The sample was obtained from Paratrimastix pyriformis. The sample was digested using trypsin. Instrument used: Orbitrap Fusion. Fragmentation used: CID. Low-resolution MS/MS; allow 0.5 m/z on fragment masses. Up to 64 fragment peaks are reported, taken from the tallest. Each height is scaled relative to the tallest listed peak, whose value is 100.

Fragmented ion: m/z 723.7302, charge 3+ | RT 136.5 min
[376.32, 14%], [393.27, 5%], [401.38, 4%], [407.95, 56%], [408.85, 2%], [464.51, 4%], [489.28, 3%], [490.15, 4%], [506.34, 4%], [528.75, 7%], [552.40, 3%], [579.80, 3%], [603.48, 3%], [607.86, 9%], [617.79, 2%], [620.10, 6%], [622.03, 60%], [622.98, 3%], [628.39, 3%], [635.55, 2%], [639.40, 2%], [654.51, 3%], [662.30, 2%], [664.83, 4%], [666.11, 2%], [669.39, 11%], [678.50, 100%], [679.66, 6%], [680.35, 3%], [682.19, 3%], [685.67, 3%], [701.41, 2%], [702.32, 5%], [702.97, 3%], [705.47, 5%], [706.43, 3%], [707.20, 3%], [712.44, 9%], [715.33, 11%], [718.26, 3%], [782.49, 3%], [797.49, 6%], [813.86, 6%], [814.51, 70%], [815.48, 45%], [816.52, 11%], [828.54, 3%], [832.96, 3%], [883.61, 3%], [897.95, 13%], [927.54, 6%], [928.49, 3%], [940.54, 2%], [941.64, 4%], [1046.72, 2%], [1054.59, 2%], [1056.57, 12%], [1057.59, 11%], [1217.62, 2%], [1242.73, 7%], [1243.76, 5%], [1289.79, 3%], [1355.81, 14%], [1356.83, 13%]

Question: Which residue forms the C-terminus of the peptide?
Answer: Lysine (K).

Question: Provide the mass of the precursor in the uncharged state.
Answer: 2168.169 Da. Working: subtract the proton mass 1.00728 from the m/z, then multiply by 3.

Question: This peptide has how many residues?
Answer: Peptide length = 14 residues.

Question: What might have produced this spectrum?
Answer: [+229.1629]-NSSYFVEWIPNNIK[+229.1629]
Confidence: almost certain, 99%
Other contenders: -

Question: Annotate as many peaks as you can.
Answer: y1 376.32; y5^2+ 407.95; y3 603.48; y8^2+ or b8^2+ 622.03; b9-18^2+ 669.39; b9^2+ 678.50; y5-17 797.49; y5 814.51; y5 isotope 815.48; b5 828.54; b13^2+ 897.95; b7 1056.57; b9 1355.81; b9 isotope 1356.83

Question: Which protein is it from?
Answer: Tubulin beta chain (PAPYR_744, A0ABQ8UUD6), residues 337 to 350; it is shared, with other genes numbering 1.

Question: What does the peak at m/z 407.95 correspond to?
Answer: The peak at m/z 407.95 belongs to y5^2+, i.e. the last 5 residues (PNNIK), charge 2+.

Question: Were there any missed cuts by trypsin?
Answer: Zero missed sites.

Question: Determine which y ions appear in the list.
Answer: y1, y3 and y5.